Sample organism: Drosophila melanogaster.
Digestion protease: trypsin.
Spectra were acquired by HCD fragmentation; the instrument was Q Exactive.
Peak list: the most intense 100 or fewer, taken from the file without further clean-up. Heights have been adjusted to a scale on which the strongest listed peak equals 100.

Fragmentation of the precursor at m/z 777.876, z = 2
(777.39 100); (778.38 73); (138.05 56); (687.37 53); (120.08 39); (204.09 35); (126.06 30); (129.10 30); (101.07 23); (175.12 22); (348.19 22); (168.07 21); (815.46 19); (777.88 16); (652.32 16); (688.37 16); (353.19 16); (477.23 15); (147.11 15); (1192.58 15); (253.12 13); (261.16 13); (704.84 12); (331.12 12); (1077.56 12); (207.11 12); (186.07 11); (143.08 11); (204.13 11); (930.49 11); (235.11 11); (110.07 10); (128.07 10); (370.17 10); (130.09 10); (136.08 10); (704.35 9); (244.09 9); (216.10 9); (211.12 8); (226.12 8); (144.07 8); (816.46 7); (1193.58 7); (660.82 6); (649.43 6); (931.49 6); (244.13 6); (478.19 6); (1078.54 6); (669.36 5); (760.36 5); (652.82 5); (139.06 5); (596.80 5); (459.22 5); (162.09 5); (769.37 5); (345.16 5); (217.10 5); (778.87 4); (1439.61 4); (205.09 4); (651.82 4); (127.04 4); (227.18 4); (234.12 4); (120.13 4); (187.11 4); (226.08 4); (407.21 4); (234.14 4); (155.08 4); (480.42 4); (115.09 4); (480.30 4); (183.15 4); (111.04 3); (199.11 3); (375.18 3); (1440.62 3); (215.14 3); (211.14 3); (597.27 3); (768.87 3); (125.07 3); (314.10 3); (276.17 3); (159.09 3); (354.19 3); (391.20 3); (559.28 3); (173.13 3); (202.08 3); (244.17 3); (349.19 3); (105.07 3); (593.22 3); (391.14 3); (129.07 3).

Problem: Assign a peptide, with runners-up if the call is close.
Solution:
#1 FSQDFDKPIESGGK, 0.99

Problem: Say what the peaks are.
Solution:
y7	687.37
imm. F	120.08
y1-H2O	129.10
imm. Q	101.07
y4	348.19
y8	815.46
p 2+	777.88
y12-NH3 2+	652.32
y7 13C	688.37
y5	477.23
y1	147.11
y11	1192.58
y3	261.16
internal-SQD	331.12
y10	1077.56
a2	207.11
y2	204.13
y9	930.49
b2	235.11
y1-NH3	130.09
y13 2+	704.35
y8 13C	816.46
y11 13C	1193.58
y12 2+	660.82
y3-NH3	244.13
b4	478.19
y7-H2O	669.36
y12-NH3 2+ 13C	652.82
y11 2+	596.80
y5-H2O	459.22
p-NH3 2+	769.37
b3-H2O	345.16
b2-H2O	217.10
y12-H2O 2+	651.82
y2-NH3	187.11
p-H2O 2+	768.87
internal-FDK	391.20
internal-SGG	202.08
y4 13C	349.19